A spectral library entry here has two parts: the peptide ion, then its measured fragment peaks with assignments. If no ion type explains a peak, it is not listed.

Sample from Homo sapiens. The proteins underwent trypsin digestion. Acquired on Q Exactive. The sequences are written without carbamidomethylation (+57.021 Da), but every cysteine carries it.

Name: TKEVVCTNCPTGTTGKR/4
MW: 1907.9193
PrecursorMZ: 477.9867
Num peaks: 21
175.118 152 y(1)
230.149 93 b(2)
359.190 55 b(3)
360.234 29 y(3)
376.128 30 internal-CTN
458.260 265 b(4)
461.280 67 y(4)
480.232 76 y(9)-18^2+
480.735 97 y(9)-17^2+
546.269 23 y(10)^2+
557.327 129 b(5)
562.327 72 y(5)
596.794 26 y(11)^2+
619.353 319 y(6)
702.392 33 y(7)-18
717.365 25 b(6)
720.396 314 y(7)
817.449 999 y(8)
977.480 278 y(9)
1175.547 101 y(11)-17
1352.618 34 y(12)
Confidence: 0.99

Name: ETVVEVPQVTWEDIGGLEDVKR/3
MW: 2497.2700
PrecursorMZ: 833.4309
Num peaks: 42
171.149 17 internal-VV-28
175.119 27 y(1)
199.143 18 internal-VV
201.123 28 internal-TV
203.102 13 a(2)
213.087 80 b(2)-18
226.118 80 internal-PQ
229.118 57 internal-VE
231.097 32 b(2)
286.139 16 internal-DIG
312.155 119 b(3)-18
325.186 81 internal-VPQ
328.186 54 internal-VVE
330.164 55 b(3)
402.282 29 y(3)
411.223 95 b(4)-18
426.235 33 internal-PQVT
429.232 25 b(4)
517.314 15 y(4)
540.266 65 b(5)-18
558.277 36 b(5)
612.317 18 internal-PQVTW
639.333 21 b(6)-18
646.349 15 y(5)
741.353 19 internal-PQVTWE
808.919 27 y(14)^2+
816.460 27 y(7)
873.477 171 y(8)
912.468 21 y(16)-18^2+
912.959 23 y(16)-17^2+
986.562 86 y(9)
1026.513 16 y(18)-18^2+
1085.071 23 y(19)^2+
1101.586 99 y(10)
1230.626 114 y(11)
1416.706 117 y(12)
1517.757 211 y(13)
1616.822 66 y(14)
1727.859 18 y(15)-17
1841.935 999 y(16)
1941.005 174 y(17)
2070.045 93 y(18)
Confidence: 0.99